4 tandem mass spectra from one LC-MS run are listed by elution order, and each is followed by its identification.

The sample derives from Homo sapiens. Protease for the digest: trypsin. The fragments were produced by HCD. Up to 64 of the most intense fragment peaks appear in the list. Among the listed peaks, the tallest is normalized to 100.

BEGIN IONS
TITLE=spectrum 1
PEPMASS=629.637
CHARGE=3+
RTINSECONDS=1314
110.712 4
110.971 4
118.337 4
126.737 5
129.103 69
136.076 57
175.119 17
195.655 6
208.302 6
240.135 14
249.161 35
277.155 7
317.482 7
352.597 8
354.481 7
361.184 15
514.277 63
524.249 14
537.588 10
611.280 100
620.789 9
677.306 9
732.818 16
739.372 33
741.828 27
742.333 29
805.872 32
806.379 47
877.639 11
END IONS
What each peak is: y1 at 175.119 | y3 at 361.184 | y4 at 524.249 | y5 at 611.280 | y6 at 739.372 | y11^2 at 677.306 | y12^2 at 741.828 | y13^2 at 805.872 | y13^3 at 537.588 | b2 at 277.155 | y12-H2O^2 at 732.818 | a2 at 249.161 | Imm-Y at 136.076 | y12^2 isotope at 742.333 | y13^2 isotope at 806.379
Ranking:
1. LYKENEENQKSYGER 0.99
Observed mass: 1885.889 Da

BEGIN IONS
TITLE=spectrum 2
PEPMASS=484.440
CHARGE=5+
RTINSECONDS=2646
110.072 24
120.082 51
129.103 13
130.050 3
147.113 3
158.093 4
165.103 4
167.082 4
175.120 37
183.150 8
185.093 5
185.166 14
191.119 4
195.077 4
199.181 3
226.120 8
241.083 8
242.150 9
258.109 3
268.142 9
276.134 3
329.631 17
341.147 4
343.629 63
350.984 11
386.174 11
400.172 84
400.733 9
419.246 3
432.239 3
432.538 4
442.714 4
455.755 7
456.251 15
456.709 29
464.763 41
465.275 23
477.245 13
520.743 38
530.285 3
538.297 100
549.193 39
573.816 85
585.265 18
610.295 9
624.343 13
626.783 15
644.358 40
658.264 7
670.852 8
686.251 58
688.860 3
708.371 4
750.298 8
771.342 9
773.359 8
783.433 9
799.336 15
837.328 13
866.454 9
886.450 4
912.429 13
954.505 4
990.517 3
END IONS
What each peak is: y1 at 175.120 | y3 at 419.246 | y5 at 644.358 | y6^2 at 400.733 | y7^2 at 464.763 | y8^2 at 538.297 | y9^2 at 573.816 | y10^2 at 624.343 | y11^2 at 688.860 | y1-NH3 at 158.093 | y6-NH3 at 783.433 | y7-NH3^2 at 456.251 | int FQR at 432.239 | Imm-H at 110.072 | Imm-F at 120.082
Ranking:
1. (ac)-C(cam)STC(cam)HLLQETAFQRPQLMR 0.90
Observed mass: 2417.164 Da

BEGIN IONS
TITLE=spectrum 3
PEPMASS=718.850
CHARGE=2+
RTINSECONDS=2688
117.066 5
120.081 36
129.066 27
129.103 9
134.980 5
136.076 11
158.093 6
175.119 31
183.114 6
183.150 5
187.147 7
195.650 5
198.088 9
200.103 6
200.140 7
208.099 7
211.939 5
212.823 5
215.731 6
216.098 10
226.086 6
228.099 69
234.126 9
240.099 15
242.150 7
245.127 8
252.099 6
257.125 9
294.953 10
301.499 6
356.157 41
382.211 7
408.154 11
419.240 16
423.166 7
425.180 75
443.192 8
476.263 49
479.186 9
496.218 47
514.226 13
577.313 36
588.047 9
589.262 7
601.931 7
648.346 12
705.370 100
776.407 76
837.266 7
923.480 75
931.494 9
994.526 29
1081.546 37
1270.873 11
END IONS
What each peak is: y1 at 175.119 | y3 at 419.240 | y4 at 476.263 | y5 at 577.313 | y6 at 648.346 | y7 at 705.370 | y8 at 776.407 | y9 at 923.480 | y11 at 1081.546 | b2 at 228.099 | b3 at 356.157 | b4 at 443.192 | b5 at 514.226 | y1-NH3 at 158.093 | b4-H2O at 425.180 | b5-H2O at 496.218 | a2 at 200.103 | int AG at 129.066 | int QS-H2O at 198.088 | int QS at 216.098 | int PF at 245.127 | int QQ at 257.125 | Imm-F at 120.081
Ranking:
1. (ac)-GQQSAFAGATGPFR 0.99
Observed mass: 1435.685 Da

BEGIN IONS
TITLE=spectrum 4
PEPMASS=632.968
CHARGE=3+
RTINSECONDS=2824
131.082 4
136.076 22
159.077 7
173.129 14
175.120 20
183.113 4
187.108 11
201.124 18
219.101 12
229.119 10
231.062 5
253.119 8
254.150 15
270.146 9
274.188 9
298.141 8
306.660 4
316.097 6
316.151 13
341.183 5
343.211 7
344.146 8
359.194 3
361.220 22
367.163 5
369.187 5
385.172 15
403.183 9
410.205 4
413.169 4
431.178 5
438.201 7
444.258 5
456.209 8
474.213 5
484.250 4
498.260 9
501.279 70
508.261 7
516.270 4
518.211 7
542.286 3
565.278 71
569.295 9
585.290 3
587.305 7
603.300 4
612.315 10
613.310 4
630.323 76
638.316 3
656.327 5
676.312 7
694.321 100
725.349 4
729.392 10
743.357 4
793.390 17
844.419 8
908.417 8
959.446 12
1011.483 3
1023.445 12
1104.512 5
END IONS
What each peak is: y1 at 175.120 | y2 at 274.188 | y3 at 361.220 | y4 at 508.261 | y5 at 565.278 | y6 at 694.321 | y7 at 793.390 | y8 at 908.417 | y9 at 1023.445 | b2 at 159.077 | b4 at 359.194 | b6 at 587.305 | b11 at 1104.512 | y3-H2O at 343.211 | y4-CH4SO at 444.258 | y5-CH4SO at 501.279 | y6-CH4SO at 630.323 | y6-H2O at 676.312 | y7-CH4SO at 729.392 | y8-CH4SO at 844.419 | y9-CH4SO at 959.446 | b3-H2O at 254.150 | b4-H2O at 341.183 | b5-H2O at 456.209 | b6-H2O at 569.295 | b7-H2O at 656.327 | b8-H2O at 743.357 | a2 at 131.082 | int SL-CO at 173.129 | int SL-H2O at 183.113 | int SV at 187.108 | int SL at 201.124 | int DL at 229.119 | int DD at 231.062 | int LSD-H2O at 298.141 | int LSD at 316.151 | int LDD at 344.146 | int SLSD at 403.183 | int SLDD at 431.178
Ranking:
1. ASLSDLSSLDDVEGM(ox)SVR 0.99
Observed mass: 1895.882 Da